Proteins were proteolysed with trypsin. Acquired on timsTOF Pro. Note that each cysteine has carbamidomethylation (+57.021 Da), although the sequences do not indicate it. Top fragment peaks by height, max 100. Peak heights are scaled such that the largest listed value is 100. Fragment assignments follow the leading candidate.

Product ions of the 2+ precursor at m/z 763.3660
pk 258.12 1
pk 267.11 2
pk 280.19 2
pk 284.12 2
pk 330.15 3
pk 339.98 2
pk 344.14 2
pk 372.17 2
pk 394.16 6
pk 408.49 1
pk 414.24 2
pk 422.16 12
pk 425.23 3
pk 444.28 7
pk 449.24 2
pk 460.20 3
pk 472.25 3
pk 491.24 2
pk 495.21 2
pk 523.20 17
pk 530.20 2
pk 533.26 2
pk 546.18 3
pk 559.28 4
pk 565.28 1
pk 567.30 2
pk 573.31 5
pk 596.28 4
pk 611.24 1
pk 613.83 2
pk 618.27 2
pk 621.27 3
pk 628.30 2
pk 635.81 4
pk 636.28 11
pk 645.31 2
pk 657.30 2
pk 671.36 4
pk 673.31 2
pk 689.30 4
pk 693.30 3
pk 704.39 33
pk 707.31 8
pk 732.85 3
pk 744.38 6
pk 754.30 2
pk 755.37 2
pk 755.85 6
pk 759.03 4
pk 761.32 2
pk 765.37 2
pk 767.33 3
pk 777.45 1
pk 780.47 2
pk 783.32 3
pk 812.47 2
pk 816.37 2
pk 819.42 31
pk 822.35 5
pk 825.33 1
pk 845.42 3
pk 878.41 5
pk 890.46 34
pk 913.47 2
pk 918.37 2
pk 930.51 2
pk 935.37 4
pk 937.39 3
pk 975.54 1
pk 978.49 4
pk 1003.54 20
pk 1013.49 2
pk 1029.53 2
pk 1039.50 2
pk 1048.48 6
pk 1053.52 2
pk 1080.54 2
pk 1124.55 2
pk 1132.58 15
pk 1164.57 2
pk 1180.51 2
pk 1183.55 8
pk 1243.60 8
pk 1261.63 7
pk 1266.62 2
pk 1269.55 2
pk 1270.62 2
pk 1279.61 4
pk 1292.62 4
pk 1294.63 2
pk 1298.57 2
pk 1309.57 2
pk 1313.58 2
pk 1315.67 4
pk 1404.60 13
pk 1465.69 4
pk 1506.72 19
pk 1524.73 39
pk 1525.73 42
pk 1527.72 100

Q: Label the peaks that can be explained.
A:
* 444.28 = y4
* 704.39 = y6 +PY
* 819.42 = y7 +D
* 890.46 = y8 +A
* 1003.54 = y9 +L
* 1132.58 = y10 +E
* 1261.63 = y11 +E
* 394.16 = b3 +TYE
* 523.20 = b4 +E
* 636.28 = b5 +L
* 822.35 = b7 +AD
* 618.27 = b5-H2O
* 495.21 = a4
* 1525.73 = parent
* 422.16 = internal YEE

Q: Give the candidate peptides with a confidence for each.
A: TYEELADPYPTVK 0.99

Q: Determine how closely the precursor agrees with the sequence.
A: m/z calculated: 763.3747. Resulting error: -11.4 ppm.